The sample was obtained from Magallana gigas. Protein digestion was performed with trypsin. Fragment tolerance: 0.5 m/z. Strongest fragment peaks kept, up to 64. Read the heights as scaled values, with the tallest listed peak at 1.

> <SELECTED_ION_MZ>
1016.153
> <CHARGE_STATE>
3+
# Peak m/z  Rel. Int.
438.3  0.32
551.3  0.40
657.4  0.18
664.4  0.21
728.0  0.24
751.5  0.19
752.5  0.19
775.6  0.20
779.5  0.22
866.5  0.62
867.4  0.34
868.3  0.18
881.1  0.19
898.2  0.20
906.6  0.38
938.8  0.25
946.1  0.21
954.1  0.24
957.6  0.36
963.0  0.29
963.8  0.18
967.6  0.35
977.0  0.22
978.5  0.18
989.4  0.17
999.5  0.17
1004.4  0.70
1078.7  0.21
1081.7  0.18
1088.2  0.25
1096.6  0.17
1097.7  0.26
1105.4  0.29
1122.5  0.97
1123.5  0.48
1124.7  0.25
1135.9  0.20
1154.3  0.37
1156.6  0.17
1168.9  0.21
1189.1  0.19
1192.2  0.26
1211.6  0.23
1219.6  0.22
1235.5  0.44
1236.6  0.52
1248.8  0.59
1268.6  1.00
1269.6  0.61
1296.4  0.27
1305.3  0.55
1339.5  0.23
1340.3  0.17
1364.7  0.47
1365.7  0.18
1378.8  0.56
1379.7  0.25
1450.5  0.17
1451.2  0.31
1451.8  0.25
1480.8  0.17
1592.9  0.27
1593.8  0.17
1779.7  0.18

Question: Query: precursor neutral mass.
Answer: Multiplying (m/z − 1.00728) by 3 gives a neutral mass of 3045.437 Da.

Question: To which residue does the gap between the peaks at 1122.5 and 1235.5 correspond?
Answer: Gap 113.0: leucine or isoleucine (L/I), residue mass 113.1.

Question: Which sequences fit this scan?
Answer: {"FVNQYVEEIIEDLDAGDETSDLLFGSK": "confident"}

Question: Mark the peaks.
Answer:
| m/z | ion |
|---|---|
| 438.3 | y4 |
| 551.3 | y5 |
| 664.4 | y6 |
| 779.5 | y7 |
| 866.5 | y8 |
| 967.6 | y9 |
| 1096.6 | y10 |
| 1211.6 | y11 |
| 1268.6 | y12 |
| 1339.5 | y13 |
| 728.0 | y14^2+ |
| 906.6 | y17^2+ |
| 963.0 | y18^2+ |
| 751.5 | b6 |
| 1122.5 | b9 |
| 1235.5 | b10 |
| 1364.7 | b11 |
| 1592.9 | b13 |
| 1192.2 | b21^2+ |
| 1248.8 | b22^2+ |
| 1305.3 | b23^2+ |
| 1378.8 | b24^2+ |
| 1451.2 | b26^2+ |
| 954.1 | y18-H2O^2+ |
| 1189.1 | y22-H2O^2+ |
| 881.1 | b15-H2O^2+ |
| 867.4 | y8 13C |
| 1123.5 | b9 13C |
| 1269.6 | y12 13C |
| 1365.7 | b11 13C |
| 1593.8 | b13 13C |

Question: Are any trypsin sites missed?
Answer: No missed cleavages.

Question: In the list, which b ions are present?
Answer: b6, b9, b10, b11, b13, b21, b22, b23, b24 and b26.

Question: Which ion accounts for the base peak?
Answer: Identity of m/z 1268.6: y12 - the last 12 residues (GDETSDLLFGSK), charge 1+.